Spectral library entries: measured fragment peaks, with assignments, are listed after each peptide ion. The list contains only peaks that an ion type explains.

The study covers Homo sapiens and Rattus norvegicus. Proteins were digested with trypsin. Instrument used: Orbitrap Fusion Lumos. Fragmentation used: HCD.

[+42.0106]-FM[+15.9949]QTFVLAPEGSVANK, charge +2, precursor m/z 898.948
129.10	63	y1-H2O
147.11	50	y1
227.10	60	internal PE
261.16	77	y2
309.13	121	a2
319.11	93	b2-H2O
332.19	94	y3
337.12	293	b2
355.16	104	internal APEG
465.18	242	b3
548.22	410	b4-H2O
566.23	329	b4
575.32	132	y6
695.29	359	b5-H2O
713.30	229	b5
784.39	115	y8-NH3
801.41	999	y8
812.37	387	b6
872.45	658	y9
925.45	77	b7
985.53	667	y10
1084.60	395	y11
1231.67	374	y12
1332.72	215	y13
1443.75	95	y14-NH3
1460.78	116	y14
Probability correct: 0.90